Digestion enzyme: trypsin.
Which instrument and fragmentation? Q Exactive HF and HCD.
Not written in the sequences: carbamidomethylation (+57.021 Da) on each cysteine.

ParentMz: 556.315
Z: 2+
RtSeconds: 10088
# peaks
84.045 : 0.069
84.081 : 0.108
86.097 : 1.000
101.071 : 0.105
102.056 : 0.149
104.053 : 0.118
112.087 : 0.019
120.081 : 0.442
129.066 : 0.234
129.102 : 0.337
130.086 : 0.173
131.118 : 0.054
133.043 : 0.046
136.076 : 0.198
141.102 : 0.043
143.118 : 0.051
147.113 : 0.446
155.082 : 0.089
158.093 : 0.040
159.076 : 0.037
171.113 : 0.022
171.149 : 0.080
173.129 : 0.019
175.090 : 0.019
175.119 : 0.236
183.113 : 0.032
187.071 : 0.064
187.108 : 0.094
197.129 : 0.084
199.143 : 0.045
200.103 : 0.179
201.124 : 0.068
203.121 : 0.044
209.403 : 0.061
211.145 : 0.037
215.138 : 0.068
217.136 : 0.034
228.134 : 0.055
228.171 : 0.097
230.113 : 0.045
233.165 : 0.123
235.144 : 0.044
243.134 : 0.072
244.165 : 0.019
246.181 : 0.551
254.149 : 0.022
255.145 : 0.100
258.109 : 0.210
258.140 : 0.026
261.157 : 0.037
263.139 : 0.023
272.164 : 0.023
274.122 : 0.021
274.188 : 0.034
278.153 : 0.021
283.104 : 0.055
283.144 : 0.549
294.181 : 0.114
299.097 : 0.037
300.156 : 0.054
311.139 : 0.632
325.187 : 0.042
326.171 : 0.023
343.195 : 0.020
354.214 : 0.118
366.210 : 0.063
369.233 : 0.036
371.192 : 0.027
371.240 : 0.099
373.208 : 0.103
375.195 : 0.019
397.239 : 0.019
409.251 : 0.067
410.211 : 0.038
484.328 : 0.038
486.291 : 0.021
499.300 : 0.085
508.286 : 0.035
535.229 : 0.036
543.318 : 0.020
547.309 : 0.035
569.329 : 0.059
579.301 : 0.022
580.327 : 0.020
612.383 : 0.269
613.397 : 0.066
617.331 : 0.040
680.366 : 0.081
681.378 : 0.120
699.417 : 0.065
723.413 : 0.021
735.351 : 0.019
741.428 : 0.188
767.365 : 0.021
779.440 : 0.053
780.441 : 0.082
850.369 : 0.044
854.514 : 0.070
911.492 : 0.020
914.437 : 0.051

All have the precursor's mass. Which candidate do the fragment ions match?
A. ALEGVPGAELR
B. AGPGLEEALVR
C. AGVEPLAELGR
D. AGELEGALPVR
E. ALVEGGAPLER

D, which is AGELEGALPVR. Ion matches (b and y): 3 for A, 5 for B, 3 for C, 10 for D and 1 for E.

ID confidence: 0.99
Annotated peaks: 84.05 is imm E-H2O; 86.10 is imm L/I; 101.07 is a2; 102.06 is imm E; 112.09 is imm R-NH3; 129.07 is b2; 158.09 is y1-NH3; 175.12 is y1; 230.11 is a3; 258.11 is b3; 274.19 is y2; 300.16 is int(GEL); 343.20 is a4; 354.21 is y3-NH3; 371.19 is b4; 371.24 is y3; 484.33 is y4; 547.31 is parent-H2O^2; 612.38 is y6; 723.41 is y7-H2O; 741.43 is y7; 854.51 is y8